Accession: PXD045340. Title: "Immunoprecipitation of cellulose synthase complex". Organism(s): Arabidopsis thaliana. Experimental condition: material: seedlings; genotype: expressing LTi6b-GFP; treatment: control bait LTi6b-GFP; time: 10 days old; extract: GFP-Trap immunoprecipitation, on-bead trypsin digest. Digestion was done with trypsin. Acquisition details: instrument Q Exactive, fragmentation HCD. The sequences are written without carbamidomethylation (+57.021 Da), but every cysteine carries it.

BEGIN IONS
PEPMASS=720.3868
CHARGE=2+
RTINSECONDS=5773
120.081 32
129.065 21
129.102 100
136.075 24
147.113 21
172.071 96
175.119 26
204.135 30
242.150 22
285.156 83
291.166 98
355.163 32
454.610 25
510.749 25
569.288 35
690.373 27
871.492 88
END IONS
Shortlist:
1) [Carbamyl]-QLFHPEQLISGK, probability 90%
Monoisotopic mass: 1438.7569 Da | Precursor error: +1.5 ppm | Observed mass: 1438.759 Da
Annotation: 147.113 (y1) | 204.135 (y2) | 291.166 (y3) | 871.492 (y8) | 172.071 (b1) | 285.156 (b2) | 569.288 (b4) | 129.102 (y1-18) | 242.150 (int QL) | 355.163 (int PEQ) | 120.081 (immonium F)